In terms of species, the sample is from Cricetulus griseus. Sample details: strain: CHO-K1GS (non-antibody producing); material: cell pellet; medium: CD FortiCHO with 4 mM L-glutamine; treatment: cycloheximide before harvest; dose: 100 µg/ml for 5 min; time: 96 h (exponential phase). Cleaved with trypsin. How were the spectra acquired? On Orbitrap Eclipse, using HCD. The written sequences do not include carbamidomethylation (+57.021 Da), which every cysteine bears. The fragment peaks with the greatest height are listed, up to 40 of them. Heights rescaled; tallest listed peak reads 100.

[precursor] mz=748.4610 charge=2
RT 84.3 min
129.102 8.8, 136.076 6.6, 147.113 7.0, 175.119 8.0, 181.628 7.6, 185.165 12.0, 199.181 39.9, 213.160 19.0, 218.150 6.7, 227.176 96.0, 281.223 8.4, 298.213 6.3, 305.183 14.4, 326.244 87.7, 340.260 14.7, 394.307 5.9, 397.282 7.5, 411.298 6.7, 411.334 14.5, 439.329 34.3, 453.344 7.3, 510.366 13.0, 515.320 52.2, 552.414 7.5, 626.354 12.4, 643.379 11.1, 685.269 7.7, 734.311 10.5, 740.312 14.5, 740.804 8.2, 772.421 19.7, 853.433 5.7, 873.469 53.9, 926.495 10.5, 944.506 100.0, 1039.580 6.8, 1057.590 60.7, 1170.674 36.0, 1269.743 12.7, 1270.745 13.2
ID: LLVLLATEQPLSAK, 0.99
Modified residues: none; Chemical formula: C69H122N16O20; Precursor mass error: +3.6 ppm; Intensity explained: 86%; Bond coverage: 11 of 13; Order not fixed by the main ion series: P10-L11
Identified fragments: 147.113 y1 | 218.150 y2 | 305.183 y3 | 515.320 y5 | 643.379 y6 | 772.421 y7 | 873.469 y8 | 944.506 y9 | 1057.590 y10 | 1170.674 y11 | 1269.743 y12 | 227.176 b2 | 326.244 b3 | 439.329 b4 | 552.414 b5 | 129.102 y1-H2O | 626.354 y6-NH3 | 926.495 y9-H2O | 1039.580 y10-H2O | 199.181 a2 | 411.334 a4 | 185.165 int(LV-CO) | 213.160 int(LV) | 298.213 int(LLA) | 397.282 int(VLLA) | 1270.745 y12 iso1